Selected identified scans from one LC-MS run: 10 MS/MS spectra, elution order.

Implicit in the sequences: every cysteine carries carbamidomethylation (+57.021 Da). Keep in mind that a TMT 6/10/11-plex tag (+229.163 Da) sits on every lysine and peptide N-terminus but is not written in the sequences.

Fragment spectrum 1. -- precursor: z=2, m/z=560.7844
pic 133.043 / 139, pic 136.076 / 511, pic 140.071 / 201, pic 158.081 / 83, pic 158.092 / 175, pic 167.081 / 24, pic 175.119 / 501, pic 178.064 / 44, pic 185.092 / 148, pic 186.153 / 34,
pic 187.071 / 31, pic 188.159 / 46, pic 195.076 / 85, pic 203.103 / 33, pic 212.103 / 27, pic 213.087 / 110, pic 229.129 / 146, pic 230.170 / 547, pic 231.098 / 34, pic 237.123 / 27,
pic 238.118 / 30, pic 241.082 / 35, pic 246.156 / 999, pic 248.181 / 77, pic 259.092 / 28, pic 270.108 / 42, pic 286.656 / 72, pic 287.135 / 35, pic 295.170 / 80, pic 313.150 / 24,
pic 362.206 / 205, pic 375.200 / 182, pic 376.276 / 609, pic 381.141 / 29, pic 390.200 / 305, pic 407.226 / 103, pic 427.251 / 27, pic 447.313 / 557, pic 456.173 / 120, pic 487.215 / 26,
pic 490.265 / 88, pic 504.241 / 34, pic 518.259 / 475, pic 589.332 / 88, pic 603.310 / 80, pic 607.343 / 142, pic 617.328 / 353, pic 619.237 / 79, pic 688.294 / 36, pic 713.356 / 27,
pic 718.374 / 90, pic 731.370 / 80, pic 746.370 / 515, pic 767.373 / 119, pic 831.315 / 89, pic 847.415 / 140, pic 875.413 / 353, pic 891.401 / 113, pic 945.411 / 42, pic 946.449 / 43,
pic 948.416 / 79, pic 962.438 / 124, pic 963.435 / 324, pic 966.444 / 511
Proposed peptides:
- CQVEEAR (0.99)
Share of listed intensity explained: 54%
Residues whose order the peaks leave open: none
What each peak is:
* 133.043 = Imm-C(cam)
* 158.092 = y1-NH3
* 175.119 = y1
* 229.129 = y2-NH3
* 230.170 = cleaved tag
* 231.098 = internal EE-CO
* 241.082 = internal EE-H2O
* 246.156 = y2
* 259.092 = internal EE
* 362.206 = a1
* 375.200 = y3
* 390.200 = b1
* 487.215 = y4-NH3
* 490.265 = a2
* 504.241 = y4
* 518.259 = b2
* 589.332 = a3
* 603.310 = y5
* 617.328 = b3
* 713.356 = y6-H2O
* 718.374 = a4
* 731.370 = y6
* 746.370 = b4
* 847.415 = a5
* 875.413 = b5
* 946.449 = b6

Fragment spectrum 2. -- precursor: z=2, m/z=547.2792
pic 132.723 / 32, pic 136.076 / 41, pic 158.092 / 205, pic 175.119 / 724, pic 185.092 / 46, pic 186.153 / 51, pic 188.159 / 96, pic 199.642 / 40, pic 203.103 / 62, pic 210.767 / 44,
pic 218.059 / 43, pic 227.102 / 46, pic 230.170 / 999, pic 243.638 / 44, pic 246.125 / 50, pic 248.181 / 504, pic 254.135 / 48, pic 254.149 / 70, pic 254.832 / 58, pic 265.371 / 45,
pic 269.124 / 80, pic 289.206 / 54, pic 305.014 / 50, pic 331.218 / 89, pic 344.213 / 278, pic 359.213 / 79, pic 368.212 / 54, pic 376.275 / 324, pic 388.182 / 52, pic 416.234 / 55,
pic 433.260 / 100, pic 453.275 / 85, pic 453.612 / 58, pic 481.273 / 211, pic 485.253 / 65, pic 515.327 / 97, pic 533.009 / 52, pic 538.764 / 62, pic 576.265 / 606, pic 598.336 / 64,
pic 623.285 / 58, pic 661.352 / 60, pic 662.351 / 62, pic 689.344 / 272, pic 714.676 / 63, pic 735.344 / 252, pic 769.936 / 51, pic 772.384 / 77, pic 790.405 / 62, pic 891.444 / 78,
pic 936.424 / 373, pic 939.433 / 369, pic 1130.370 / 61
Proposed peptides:
- EGCITER (0.98)
Share of listed intensity explained: 46%
Residues whose order the peaks leave open: T5-E6
What each peak is:
* 158.092 = y1-NH3
* 175.119 = y1
* 230.170 = cleaved tag
* 331.218 = a1
* 359.213 = b1
* 388.182 = y3-NH3
* 416.234 = b2
* 538.764 = parent-NH3^2+
* 576.265 = b3
* 661.352 = a4
* 689.344 = b4
* 735.344 = y6
* 772.384 = b5-H2O

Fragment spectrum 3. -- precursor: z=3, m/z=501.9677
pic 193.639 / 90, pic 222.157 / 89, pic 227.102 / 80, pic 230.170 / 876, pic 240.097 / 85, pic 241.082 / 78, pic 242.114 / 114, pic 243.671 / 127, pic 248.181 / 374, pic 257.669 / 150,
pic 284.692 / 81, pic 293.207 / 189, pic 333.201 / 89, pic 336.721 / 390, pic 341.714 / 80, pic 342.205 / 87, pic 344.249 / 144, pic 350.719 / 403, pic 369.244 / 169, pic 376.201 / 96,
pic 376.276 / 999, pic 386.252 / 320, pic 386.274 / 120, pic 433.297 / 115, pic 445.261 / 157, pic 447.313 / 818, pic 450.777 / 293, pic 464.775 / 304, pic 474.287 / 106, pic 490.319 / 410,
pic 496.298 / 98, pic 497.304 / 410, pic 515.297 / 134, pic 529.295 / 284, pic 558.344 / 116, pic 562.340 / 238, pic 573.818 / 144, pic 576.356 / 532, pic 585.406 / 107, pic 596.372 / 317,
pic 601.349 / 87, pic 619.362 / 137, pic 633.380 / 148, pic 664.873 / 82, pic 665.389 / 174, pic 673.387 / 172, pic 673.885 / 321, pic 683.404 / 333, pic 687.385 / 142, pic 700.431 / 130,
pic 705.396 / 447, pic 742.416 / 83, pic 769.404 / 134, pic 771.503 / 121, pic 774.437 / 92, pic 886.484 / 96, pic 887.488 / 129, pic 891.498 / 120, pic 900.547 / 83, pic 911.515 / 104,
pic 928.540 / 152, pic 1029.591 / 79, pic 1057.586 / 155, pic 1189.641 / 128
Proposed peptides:
- RQVSVEEAK (0.99)
Share of listed intensity explained: 56%
Residues whose order the peaks leave open: none
What each peak is:
* 193.639 = b1^2+
* 230.170 = cleaved tag
* 257.669 = b2^2+
* 341.714 = b4-H2O^2+
* 342.205 = b4-NH3^2+
* 350.719 = b4^2+
* 376.276 = y1
* 386.274 = b1
* 447.313 = y2
* 464.775 = b6^2+
* 496.298 = parent-NH3^3+
* 497.304 = b2-NH3
* 529.295 = b7^2+
* 558.344 = y3-H2O
* 576.356 = y3
* 585.406 = a3
* 596.372 = b3-NH3
* 683.404 = b4-NH3
* 687.385 = y4-H2O
* 700.431 = b4
* 705.396 = y4
* 891.498 = y6
* 900.547 = a6
* 911.515 = b6-NH3
* 928.540 = b6
* 1029.591 = a7
* 1057.586 = b7

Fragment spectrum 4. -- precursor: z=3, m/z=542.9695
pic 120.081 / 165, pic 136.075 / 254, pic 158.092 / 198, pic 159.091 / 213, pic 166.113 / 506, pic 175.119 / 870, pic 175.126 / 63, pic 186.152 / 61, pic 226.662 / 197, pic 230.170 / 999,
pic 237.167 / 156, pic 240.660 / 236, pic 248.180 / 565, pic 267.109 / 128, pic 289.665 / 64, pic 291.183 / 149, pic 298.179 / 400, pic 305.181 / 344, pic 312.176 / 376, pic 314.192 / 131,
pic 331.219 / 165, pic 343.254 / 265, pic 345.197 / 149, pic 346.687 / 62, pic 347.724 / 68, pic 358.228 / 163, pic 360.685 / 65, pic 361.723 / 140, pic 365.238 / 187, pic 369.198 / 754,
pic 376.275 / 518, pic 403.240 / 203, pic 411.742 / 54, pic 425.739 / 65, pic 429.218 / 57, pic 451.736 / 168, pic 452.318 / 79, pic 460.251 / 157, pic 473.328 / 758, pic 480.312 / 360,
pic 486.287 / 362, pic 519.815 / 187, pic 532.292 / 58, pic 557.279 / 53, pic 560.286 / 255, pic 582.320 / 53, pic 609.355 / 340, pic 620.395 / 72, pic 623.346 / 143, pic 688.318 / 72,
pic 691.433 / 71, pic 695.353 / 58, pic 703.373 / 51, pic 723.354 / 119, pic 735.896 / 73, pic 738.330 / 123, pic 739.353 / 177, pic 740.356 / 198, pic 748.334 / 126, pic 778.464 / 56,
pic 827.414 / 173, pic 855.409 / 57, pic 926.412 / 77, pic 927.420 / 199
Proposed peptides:
- LHELTVMQDRR (0.98)
Share of listed intensity explained: 37%
Residues whose order the peaks leave open: T5-D9
What each peak is:
* 158.092 = y1-NH3
* 166.113 = y2^2+
* 175.119 = y1
* 230.170 = cleaved tag
* 240.660 = b2^2+
* 305.181 = b3^2+
* 314.192 = y2-NH3
* 331.219 = y2
* 343.254 = b1
* 361.723 = b4^2+
* 403.240 = b5-H2O^2+
* 429.218 = y3-NH3
* 452.318 = a2
* 480.312 = b2
* 557.279 = y4-NH3
* 582.320 = b8-H2O^2+
* 609.355 = b3
* 688.318 = y5-NH3

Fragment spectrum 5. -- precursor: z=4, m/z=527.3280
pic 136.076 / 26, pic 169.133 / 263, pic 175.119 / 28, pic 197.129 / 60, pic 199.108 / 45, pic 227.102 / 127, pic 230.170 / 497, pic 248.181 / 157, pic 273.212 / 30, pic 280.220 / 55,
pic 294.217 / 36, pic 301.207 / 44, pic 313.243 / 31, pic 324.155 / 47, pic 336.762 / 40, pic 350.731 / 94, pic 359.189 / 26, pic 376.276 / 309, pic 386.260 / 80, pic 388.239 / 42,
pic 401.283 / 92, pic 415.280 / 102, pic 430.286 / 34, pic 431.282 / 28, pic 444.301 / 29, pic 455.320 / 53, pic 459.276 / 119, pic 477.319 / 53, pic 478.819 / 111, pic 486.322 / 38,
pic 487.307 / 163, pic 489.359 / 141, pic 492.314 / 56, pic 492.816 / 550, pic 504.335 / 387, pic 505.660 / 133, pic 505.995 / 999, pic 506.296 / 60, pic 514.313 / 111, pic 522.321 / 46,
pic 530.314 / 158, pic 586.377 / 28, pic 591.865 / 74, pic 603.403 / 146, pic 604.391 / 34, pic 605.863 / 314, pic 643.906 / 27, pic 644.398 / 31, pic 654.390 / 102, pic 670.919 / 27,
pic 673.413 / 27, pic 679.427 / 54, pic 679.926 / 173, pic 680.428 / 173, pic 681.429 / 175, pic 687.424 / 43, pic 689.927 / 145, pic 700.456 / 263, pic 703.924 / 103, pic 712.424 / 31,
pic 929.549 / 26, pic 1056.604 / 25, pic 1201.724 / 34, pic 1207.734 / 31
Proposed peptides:
- ASAAPKPEPVPVQK (0.99)
Share of listed intensity explained: 46%
Residues whose order the peaks leave open: P5-K6, P7-E8
What each peak is:
* 230.170 = cleaved tag
* 273.212 = a1
* 301.207 = b1
* 324.155 = internal PEP
* 350.731 = y4^2+
* 376.276 = y1
* 388.239 = b2
* 431.282 = a3
* 459.276 = b3
* 486.322 = y2-H2O
* 487.307 = y2-NH3
* 492.816 = b6^2+
* 504.335 = y2
* 530.314 = b4
* 586.377 = y3-NH3
* 603.403 = y3
* 605.863 = b8^2+
* 654.390 = b9^2+
* 700.456 = y4
* 703.924 = b10^2+

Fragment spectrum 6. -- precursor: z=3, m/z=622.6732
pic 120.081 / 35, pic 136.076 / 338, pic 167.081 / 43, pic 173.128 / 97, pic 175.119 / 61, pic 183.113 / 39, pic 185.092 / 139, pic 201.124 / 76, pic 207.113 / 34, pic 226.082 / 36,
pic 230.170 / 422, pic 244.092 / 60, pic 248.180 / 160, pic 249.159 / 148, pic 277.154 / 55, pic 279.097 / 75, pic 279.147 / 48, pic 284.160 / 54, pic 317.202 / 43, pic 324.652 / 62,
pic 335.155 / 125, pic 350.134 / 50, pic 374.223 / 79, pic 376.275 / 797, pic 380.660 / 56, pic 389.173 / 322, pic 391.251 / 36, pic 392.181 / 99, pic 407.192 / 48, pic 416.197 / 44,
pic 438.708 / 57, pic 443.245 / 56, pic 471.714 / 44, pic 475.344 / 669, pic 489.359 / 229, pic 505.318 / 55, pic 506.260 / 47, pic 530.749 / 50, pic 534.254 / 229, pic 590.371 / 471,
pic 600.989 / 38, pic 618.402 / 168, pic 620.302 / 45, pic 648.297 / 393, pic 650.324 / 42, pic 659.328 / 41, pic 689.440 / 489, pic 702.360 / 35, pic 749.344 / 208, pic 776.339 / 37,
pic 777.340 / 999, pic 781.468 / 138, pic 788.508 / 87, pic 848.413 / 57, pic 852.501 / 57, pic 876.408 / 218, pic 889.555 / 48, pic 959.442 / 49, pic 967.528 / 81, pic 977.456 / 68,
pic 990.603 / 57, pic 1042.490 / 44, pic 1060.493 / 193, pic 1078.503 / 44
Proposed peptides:
- SGCNEVTTVVDVK (0.99)
Share of listed intensity explained: 65%
Residues whose order the peaks leave open: none
What each peak is:
* 173.128 = internal VT-CO
* 183.113 = internal VT-H2O
* 201.124 = internal VT
* 226.082 = internal NE-H2O
* 230.170 = cleaved tag
* 244.092 = internal NE
* 317.202 = b1
* 374.223 = b2
* 376.275 = y1
* 475.344 = y2
* 506.260 = a3
* 534.254 = b3
* 590.371 = y3
* 620.302 = a4
* 648.297 = b4
* 689.440 = y4
* 749.344 = a5
* 777.340 = b5
* 788.508 = y5
* 848.413 = a6
* 876.408 = b6
* 889.555 = y6
* 959.442 = b7-H2O
* 977.456 = b7
* 990.603 = y7
* 1060.493 = b8-H2O
* 1078.503 = b8

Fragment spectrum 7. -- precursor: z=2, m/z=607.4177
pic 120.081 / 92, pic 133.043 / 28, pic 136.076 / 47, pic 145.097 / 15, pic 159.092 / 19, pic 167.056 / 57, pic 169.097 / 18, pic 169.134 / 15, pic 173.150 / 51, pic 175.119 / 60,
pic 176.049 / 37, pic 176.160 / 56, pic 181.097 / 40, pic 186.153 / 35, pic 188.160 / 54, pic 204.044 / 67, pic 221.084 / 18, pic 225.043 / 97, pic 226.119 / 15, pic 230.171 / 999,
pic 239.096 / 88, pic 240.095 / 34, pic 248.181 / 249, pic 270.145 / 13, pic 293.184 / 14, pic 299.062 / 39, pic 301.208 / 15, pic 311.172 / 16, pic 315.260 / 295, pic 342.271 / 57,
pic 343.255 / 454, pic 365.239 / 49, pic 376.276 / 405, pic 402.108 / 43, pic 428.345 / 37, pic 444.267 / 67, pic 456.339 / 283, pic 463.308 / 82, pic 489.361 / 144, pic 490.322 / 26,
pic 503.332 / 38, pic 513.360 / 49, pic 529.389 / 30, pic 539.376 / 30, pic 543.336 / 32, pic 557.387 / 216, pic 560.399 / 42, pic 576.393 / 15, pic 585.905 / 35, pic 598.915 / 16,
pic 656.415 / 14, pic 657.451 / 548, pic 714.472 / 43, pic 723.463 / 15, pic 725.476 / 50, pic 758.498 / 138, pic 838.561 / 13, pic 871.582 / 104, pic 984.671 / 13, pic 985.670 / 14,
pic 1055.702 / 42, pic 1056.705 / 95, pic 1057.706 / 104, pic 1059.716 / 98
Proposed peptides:
- ILTPALK (0.99)
Share of listed intensity explained: 63%
Residues whose order the peaks leave open: none
What each peak is:
* 169.097 = internal PA
* 230.171 = cleaved tag
* 270.145 = internal TPA
* 315.260 = a1
* 343.255 = b1
* 376.276 = y1
* 428.345 = a2
* 456.339 = b2
* 489.361 = y2
* 529.389 = a3
* 539.376 = b3-H2O
* 557.387 = b3
* 560.399 = y3
* 657.451 = y4
* 725.476 = b5
* 758.498 = y5
* 838.561 = b6
* 871.582 = y6

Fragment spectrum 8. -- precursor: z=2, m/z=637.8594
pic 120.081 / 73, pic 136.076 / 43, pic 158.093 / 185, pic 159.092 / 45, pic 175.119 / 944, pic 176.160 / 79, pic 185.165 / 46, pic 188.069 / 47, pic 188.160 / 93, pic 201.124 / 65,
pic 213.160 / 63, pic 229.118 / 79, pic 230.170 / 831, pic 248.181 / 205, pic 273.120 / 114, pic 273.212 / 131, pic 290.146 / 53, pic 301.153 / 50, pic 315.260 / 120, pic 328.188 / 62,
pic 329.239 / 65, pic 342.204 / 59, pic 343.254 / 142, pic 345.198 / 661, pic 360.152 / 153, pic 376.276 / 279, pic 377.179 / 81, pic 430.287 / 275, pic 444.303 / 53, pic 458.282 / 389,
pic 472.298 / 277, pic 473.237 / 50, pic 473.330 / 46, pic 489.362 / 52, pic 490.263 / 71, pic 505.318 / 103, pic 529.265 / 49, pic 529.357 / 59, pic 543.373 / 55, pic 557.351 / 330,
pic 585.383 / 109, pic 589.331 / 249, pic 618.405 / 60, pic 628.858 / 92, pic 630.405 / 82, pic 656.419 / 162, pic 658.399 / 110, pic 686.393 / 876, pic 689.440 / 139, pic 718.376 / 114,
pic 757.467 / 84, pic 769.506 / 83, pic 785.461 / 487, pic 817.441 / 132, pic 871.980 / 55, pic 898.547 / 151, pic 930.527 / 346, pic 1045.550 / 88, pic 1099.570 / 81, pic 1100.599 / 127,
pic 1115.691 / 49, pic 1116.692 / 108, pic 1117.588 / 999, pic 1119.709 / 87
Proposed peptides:
- DIVEVLSDR (0.99)
Share of listed intensity explained: 64%
Residues whose order the peaks leave open: none
What each peak is:
* 158.093 = y1-NH3
* 175.119 = y1
* 185.165 = internal IV-CO
* 201.124 = internal LS
* 213.160 = internal IV
* 229.118 = internal VE
* 230.170 = cleaved tag
* 273.120 = y2-NH3
* 290.146 = y2
* 328.188 = internal VEV
* 342.204 = internal IVE
* 345.198 = b1
* 360.152 = y3-NH3
* 377.179 = y3
* 430.287 = a2
* 458.282 = b2
* 473.237 = y4-NH3
* 490.263 = y4
* 529.357 = a3
* 557.351 = b3
* 589.331 = y5
* 628.858 = parent-H2O^2+
* 658.399 = a4
* 686.393 = b4
* 718.376 = y6
* 757.467 = a5
* 785.461 = b5
* 817.441 = y7
* 898.547 = b6
* 930.527 = y8
* 1100.599 = b8

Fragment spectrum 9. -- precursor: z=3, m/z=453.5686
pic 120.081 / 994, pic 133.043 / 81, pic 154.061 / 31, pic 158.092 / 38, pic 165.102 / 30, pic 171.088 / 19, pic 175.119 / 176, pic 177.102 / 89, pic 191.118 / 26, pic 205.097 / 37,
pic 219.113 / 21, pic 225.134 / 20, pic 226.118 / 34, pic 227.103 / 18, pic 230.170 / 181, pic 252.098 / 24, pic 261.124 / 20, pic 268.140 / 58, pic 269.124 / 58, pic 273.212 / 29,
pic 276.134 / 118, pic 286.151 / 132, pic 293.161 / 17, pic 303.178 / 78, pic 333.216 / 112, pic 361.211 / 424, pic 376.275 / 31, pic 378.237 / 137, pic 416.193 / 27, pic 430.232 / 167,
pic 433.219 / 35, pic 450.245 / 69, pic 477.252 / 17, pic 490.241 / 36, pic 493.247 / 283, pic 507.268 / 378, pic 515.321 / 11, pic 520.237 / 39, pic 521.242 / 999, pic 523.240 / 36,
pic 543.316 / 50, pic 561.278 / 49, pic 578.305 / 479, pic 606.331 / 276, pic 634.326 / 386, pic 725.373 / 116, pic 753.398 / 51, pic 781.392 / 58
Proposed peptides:
- MCLFAGFQR (0.99)
Share of listed intensity explained: 87%
Residues whose order the peaks leave open: none
What each peak is:
* 120.081 = Imm-F
* 133.043 = Imm-C(cam)
* 158.092 = y1-NH3
* 175.119 = y1
* 177.102 = internal GF-CO
* 191.118 = internal FA-CO
* 205.097 = internal GF
* 219.113 = internal FA
* 230.170 = cleaved tag
* 276.134 = internal FQ
* 286.151 = y2-NH3
* 303.178 = y2
* 333.216 = a1
* 361.211 = b1
* 433.219 = y3-NH3
* 450.245 = y3
* 490.241 = y4-NH3
* 493.247 = a2
* 507.268 = y4
* 521.242 = b2
* 561.278 = y5-NH3
* 578.305 = y5
* 606.331 = a3
* 634.326 = b3
* 725.373 = y6
* 753.398 = a4
* 781.392 = b4

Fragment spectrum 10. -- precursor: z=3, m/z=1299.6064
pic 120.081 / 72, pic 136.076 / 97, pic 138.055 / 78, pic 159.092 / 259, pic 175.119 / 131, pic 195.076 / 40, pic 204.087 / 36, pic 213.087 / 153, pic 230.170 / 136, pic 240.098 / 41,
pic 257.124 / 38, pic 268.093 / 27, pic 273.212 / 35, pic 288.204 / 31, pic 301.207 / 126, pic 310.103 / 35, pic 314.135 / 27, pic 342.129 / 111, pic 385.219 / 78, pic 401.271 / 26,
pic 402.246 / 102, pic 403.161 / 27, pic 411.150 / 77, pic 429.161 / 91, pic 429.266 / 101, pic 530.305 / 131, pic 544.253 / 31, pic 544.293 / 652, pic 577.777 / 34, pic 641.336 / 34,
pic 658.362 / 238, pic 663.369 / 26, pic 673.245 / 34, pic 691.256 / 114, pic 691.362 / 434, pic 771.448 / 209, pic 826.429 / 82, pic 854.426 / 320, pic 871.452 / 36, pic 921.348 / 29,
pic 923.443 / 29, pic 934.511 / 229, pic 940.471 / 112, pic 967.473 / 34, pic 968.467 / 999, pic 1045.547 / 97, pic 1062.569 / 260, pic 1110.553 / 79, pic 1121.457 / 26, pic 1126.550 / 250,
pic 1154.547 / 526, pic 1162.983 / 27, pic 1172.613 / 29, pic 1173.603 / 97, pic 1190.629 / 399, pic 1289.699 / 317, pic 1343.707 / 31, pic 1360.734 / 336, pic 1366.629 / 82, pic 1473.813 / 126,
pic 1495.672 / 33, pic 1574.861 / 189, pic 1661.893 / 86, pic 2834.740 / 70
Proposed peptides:
- AQDFYNWPDESFDEM(ox)DSTLAVQQYIQQNIR (0.99)
Share of listed intensity explained: 90%
Residues whose order the peaks leave open: P8-D9, S11-D16
What each peak is:
* 120.081 = Imm-F
* 136.076 = Imm-Y
* 159.092 = Imm-W
* 175.119 = y1
* 213.087 = internal PD
* 230.170 = cleaved tag
* 257.124 = internal QQ
* 273.212 = a1
* 288.204 = y2
* 301.207 = b1
* 342.129 = internal PDE
* 385.219 = y3-NH3
* 401.271 = a2
* 402.246 = y3
* 429.161 = internal PDES
* 429.266 = b2
* 530.305 = y4
* 544.293 = b3
* 641.336 = y5-NH3
* 658.362 = y5
* 663.369 = a4
* 691.256 = internal PDESFD
* 691.362 = b4
* 771.448 = y6
* 826.429 = a5
* 854.426 = b5
* 934.511 = y7
* 940.471 = a6
* 968.467 = b6
* 1045.547 = y8-NH3
* 1062.569 = y8
* 1126.550 = a7
* 1154.547 = b7
* 1173.603 = y9-NH3
* 1190.629 = y9
* 1289.699 = y10
* 1343.707 = y11-NH3
* 1360.734 = y11
* 1366.629 = b9
* 1473.813 = y12
* 1495.672 = b10
* 1574.861 = y13
* 1661.893 = y14

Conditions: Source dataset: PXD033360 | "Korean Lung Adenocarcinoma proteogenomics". The biological material was derived from Homo sapiens. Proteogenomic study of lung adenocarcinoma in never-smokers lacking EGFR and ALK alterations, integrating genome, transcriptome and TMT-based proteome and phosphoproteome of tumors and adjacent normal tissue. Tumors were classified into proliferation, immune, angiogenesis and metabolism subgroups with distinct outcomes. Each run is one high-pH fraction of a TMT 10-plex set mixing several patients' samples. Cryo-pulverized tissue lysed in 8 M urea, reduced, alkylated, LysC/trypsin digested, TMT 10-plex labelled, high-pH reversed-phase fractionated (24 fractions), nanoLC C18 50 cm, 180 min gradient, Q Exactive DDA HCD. The sample: material: lung tissue; clinical group: never-smoker lung adenocarcinoma without EGFR or ALK alteration; extract: tryptic peptides, high-pH reversed-phase fraction, global proteome; fraction: 6. The protease here was trypsin. Mass spectrometer: Q Exactive. Fragmentation method: HCD.